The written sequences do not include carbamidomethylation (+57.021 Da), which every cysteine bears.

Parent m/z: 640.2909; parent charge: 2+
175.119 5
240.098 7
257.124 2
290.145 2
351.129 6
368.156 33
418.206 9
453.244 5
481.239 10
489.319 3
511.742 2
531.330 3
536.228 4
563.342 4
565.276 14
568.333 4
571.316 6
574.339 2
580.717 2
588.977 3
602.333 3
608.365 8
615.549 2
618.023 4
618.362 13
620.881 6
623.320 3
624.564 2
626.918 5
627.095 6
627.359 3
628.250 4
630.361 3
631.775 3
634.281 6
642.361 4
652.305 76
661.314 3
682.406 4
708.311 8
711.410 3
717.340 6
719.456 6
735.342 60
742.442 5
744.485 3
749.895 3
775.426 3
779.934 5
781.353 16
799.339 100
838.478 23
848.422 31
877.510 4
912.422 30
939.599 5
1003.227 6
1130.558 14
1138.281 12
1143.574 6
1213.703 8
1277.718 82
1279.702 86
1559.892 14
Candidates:
- [Gln->pyro-Glu]-QQQIM[Oxidation]SFQDR: 0.99
Mods: cyclisation to pyroglutamate on the N-terminus and oxidation on M5
Monoisotopic mass: 1278.5663 Da
Explained intensity: 48%
Cleavages seen: 8 of 9
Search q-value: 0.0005
Taxon: Physcomitrium patens
Order taken from the database: Q1-Q2
Identified fragments:
175.119 → y1
240.098 → b2
290.145 → y2
351.129 → b3-NH3
368.156 → b3
418.206 → y3
453.244 → a4
481.239 → b4
511.742 → y8-H2O^2
565.276 → y4
631.775 → precursor-NH3^2
652.305 → y5
735.342 → y6-CH4SO
799.339 → y6
848.422 → y7-CH4SO
912.422 → y7

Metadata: The sample was sourced from Physcomitrium patens. For digestion, trypsin was used. The measurements were made on LTQ Orbitrap Velos.